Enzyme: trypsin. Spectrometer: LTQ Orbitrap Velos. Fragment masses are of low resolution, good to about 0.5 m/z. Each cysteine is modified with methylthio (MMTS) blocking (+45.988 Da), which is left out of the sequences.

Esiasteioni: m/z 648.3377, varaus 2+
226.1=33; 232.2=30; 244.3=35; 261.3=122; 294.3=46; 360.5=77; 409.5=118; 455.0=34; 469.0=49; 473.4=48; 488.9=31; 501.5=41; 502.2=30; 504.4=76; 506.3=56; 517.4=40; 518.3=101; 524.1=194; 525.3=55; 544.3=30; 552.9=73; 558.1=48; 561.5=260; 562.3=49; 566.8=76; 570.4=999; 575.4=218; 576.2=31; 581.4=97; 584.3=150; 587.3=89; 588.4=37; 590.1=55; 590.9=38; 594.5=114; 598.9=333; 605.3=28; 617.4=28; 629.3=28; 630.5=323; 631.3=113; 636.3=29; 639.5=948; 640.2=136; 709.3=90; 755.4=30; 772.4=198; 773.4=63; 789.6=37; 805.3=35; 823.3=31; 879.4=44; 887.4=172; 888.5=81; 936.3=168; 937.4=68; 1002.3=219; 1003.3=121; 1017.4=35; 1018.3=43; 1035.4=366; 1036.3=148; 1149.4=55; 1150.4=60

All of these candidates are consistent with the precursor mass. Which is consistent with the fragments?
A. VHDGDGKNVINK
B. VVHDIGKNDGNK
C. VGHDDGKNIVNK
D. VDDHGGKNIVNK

C. b and y ion matches: 15 for A, 6 for B, 22 for C and 16 for D.

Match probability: 99%
Fragment assignments: [(261.3, "y2"), (294.3, "b3"), (473.4, "y4"), (506.3, "b5-H2O"), (518.3, "b10++"), (524.1, "b5"), (525.3, "b5 13C"), (561.5, "y10-H2O++"), (570.4, "y10++"), (575.4, "b11++"), (581.4, "b6"), (587.3, "y5"), (588.4, "y5 13C"), (598.9, "y11++"), (639.5, "precursor-H2O++"), (640.2, "precursor-NH3++"), (709.3, "b7"), (755.4, "y7-NH3"), (772.4, "y7"), (773.4, "y7 13C"), (805.3, "b8-H2O"), (823.3, "b8"), (887.4, "y8"), (888.5, "y8 13C"), (936.3, "b9"), (937.4, "b9 13C"), (1002.3, "y9"), (1003.3, "y9 13C"), (1017.4, "b10-H2O"), (1018.3, "b10-NH3"), (1035.4, "b10"), (1036.3, "b10 13C"), (1149.4, "b11")]